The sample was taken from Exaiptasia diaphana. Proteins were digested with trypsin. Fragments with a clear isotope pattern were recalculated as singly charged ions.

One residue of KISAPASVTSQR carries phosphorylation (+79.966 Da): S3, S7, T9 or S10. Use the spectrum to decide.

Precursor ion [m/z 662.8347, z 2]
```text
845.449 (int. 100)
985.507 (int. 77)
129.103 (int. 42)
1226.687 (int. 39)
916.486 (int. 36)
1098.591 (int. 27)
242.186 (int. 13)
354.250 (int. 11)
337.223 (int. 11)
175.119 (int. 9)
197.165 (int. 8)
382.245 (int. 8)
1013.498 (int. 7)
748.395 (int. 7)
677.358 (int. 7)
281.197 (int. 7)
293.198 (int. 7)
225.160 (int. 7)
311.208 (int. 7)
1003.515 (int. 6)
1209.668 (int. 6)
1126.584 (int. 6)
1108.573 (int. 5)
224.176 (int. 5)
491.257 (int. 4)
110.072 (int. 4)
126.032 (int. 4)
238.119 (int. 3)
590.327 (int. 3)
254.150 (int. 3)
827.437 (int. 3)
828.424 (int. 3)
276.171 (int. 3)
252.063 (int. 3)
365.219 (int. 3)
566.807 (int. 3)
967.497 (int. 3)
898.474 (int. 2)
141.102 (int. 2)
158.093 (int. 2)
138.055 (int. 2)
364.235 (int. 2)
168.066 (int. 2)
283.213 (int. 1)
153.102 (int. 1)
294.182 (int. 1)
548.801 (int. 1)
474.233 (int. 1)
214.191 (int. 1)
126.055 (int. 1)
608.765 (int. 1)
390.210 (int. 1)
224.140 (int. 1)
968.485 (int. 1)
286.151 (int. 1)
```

The modification lies on S3, hence KIS[+79.9663]APASVTSQR. The site that agrees with y7 at 748.395, y8 at 845.449 and y9 at 916.486 is S3 and not S7. With the modification on S3 there is a fit to y7 at 748.395, y8 at 845.449 and y9 at 916.486; with it on T9 there is not. A modification at S3 accounts for y7 at 748.395, y8 at 845.449 and y9 at 916.486, whereas one at S10 does not.

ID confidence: 99%
Explained peaks: 845.449 [y8]; 985.507 [y10-H3PO4]; 916.486 [y9]; 1098.591 [y11-H3PO4]; 242.186 [b2]; 175.119 [y1]; 382.245 [b4-H3PO4]; 748.395 [y7]; 677.358 [y6]; 225.160 [b2-NH3]; 311.208 [b3-H3PO4]; 224.176 [b2-H2O]; 491.257 [y4]; 590.327 [y5]; 827.437 [y8-H2O]; 828.424 [y8-NH3]; 898.474 [y9-H2O]; 158.093 [y1-NH3]; 474.233 [y4-NH3]; 214.191 [a2]; 390.210 [y3]; 286.151 [y2-NH3]